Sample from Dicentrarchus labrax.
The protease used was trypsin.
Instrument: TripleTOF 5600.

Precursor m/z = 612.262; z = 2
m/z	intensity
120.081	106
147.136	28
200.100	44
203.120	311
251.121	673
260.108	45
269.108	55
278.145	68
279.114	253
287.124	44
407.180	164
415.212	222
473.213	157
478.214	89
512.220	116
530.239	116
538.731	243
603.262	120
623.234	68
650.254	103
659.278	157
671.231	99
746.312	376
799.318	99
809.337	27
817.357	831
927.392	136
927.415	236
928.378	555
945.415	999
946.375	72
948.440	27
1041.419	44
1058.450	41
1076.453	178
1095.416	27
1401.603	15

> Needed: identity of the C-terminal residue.
It is lysine (K).

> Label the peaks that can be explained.
y3 +HMK: 415.212
y4 +D: 530.239
y5 +E: 659.278
y6 +S: 746.312
y7 +A: 817.357
y8 +Q: 945.415
y8^2: 473.213
y9 +M: 1076.453
y9^2: 538.731
b2 +FM: 279.114
b3 +Q: 407.180
b4 +A: 478.214
b8: 946.375
y4-H2O: 512.220
y8-H2O: 927.392
y9-H2O: 1058.450
b8-H2O: 928.378
a2: 251.121
precursor-H2O^2: 603.262
internal MQ: 260.108
internal HM: 269.108
immonium F: 120.081

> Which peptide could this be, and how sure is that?
FMQASEDHMK, 0.99

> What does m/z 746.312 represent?
Ion y6 is the peak at m/z 746.312: the last 6 residues (SEDHMK), charge 1+.

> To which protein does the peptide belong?
Nucleoside diphosphate kinase B (LOC127374644, A0A8C4HBL2), residues 37 to 46.

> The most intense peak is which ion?
m/z 945.415 represents y8, namely the last 8 residues (QASEDHMK), charge 1+.

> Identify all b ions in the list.
b2, b3, b4 and b8.